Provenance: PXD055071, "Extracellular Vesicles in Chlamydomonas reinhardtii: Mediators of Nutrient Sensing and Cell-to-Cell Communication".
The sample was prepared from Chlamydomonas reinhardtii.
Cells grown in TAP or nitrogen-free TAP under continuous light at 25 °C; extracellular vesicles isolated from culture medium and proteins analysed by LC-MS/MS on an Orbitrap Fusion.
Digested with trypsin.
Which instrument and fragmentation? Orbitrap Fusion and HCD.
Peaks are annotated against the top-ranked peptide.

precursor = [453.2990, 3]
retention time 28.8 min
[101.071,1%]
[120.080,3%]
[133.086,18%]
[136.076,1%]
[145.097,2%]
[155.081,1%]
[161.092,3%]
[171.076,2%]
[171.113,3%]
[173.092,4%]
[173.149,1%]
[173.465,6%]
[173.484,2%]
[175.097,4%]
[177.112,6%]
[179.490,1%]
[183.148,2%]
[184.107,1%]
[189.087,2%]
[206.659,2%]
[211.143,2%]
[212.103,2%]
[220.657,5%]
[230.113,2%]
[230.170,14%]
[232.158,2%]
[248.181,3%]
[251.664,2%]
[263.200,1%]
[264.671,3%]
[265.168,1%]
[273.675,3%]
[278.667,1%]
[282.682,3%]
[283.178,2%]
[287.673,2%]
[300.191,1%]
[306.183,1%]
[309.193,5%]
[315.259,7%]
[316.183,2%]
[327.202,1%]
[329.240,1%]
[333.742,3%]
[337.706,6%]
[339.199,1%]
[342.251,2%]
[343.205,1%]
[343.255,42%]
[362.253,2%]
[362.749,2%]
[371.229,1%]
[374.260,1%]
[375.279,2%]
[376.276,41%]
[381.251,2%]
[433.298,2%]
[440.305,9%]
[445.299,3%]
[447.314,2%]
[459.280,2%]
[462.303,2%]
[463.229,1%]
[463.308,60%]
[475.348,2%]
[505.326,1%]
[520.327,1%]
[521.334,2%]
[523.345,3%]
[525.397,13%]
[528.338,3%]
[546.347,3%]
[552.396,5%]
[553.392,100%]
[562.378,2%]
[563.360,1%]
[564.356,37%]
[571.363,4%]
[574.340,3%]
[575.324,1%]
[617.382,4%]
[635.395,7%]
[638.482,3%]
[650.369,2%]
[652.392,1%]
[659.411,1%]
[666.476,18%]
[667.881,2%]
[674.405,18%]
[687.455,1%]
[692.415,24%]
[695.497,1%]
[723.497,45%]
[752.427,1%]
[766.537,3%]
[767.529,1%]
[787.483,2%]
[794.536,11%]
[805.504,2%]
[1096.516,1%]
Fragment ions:
internal-AT-CO	145.10
internal-AT-H2O	155.08
internal-TS-CO	161.09
internal-TS-H2O	171.08
internal-LG	171.11
internal-AT	173.09
internal-PL-CO	183.15
internal-TS	189.09
internal-PL	211.14
internal-GAT-H2O	212.10
internal-GAT	230.11
tag ion	230.17
y2 2+	232.16
y3-H2O 2+	273.68
y3 2+	282.68
y4-H2O 2+	309.19
a1	315.26
y5-H2O 2+	337.71
b1	343.26
y1	376.28
internal-PLLG	381.25
b2	440.31
y2-H2O	445.30
y2	463.31
a3	525.40
y3-H2O	546.35
b3	553.39
y3	564.36
y4-H2O	617.38
y4	635.40
a4	638.48
b4	666.48
y5-H2O	674.41
y5	692.42
b5	723.50
a6	766.54
y6-H2O	787.48
b6	794.54
y6	805.50
Best match: (tmt)-LPLLGATSK(tmt) (99%)
Mods: a TMT 6/10/11-plex tag on the N-terminus and a TMT 6/10/11-plex tag on K9
Mass error: +0.4 ppm
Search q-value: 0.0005
Precursor neutral mass: 1356.875 Da
Residues whose order the peaks leave open: none